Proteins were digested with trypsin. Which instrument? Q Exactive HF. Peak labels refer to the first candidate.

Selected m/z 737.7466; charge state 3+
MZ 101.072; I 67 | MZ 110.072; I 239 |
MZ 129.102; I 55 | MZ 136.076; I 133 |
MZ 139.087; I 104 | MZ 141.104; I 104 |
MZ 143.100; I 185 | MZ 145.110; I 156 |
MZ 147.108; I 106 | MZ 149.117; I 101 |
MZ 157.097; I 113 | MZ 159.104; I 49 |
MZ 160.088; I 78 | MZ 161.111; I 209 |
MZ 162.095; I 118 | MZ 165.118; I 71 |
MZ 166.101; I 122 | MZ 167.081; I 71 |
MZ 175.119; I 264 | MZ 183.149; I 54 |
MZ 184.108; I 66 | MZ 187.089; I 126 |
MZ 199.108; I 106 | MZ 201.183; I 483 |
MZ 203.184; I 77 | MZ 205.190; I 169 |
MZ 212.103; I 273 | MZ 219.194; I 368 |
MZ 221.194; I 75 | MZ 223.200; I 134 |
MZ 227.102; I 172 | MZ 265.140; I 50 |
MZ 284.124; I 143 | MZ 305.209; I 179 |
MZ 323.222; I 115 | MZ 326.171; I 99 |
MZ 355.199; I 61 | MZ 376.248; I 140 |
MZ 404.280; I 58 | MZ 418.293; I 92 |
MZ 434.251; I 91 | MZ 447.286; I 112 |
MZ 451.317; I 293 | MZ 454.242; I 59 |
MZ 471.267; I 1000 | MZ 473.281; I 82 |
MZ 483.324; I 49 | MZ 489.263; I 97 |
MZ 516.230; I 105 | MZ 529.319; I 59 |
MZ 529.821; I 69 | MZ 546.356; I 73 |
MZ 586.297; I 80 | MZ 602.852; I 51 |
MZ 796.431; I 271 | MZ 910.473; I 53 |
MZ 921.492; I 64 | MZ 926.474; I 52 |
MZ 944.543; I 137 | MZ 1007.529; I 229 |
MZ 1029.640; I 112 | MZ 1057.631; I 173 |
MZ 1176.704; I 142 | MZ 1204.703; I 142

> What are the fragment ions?
y1: 175.12
y4: 471.27
y5: 586.30
y7: 796.43
y8: 910.47
y9: 1007.53
b1: 434.25
b6: 944.54
b7: 1057.63
b7²⁺: 529.32
b8: 1204.70
b8²⁺: 602.85
y4-NH3: 454.24
a7: 1029.64
a8: 1176.70
internal-DPA: 284.12
internal-PLD: 326.17
internal-PVSA: 355.20
Q immonium: 101.07
b7²⁺ M+1: 529.82

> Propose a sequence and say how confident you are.
(+304.21)-ERPVSAIFPNPLDPAQR
Match probability: 0.99

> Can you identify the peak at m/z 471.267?
The peak at m/z 471.267 is y4: the last 4 residues (PAQR), charge 1+.